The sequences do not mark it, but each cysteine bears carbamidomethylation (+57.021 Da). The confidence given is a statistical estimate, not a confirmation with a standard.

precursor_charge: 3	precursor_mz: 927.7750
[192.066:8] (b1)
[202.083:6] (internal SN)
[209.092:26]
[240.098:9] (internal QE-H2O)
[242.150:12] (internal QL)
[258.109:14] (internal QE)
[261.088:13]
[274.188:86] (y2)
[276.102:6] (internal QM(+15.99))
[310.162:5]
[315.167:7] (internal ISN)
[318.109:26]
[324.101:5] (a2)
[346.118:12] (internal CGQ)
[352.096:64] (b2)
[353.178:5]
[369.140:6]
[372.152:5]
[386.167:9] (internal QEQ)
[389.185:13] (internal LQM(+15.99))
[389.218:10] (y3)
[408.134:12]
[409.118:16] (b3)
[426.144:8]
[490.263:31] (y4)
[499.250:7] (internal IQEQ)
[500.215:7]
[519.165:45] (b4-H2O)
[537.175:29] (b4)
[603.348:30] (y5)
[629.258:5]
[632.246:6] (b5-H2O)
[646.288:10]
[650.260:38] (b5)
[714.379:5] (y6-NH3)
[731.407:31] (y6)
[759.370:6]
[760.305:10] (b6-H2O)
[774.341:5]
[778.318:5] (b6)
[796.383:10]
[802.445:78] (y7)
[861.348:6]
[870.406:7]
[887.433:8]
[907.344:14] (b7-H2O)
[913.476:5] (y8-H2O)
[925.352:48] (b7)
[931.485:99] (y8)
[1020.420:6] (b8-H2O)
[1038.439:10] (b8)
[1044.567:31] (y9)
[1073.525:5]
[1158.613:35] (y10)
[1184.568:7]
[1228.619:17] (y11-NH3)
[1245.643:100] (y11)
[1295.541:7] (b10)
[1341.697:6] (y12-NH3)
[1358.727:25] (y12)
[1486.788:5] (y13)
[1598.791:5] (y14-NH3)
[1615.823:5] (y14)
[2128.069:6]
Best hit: (+27.99)-YCGQLQM(+15.99)IQEQISNLEAQITDVR
Reliability: 0.90
PTMs: formylation on the N-terminus and oxidation on M7
Error: -2.8 ppm
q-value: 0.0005
Precursor neutral mass: 2780.303 Da
Order not fixed by the main ion series: V22-R23

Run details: Origin (species): Sordaria macrospora. Experimental condition: material: mycelium; medium: Sordaria Westergaard's medium with 50 nM biotin and 40 mg/L arginine; time: 4 days growth; treatment: biotin boost 10 µM, 30 min; extract: biotin affinity purification (Strep-Tactin). Digest: trypsin. The instrument in this experiment was Q Exactive HF. These are deconvoluted peaks, so an ion of higher charge, the precursor included, can appear at its 1+ m/z.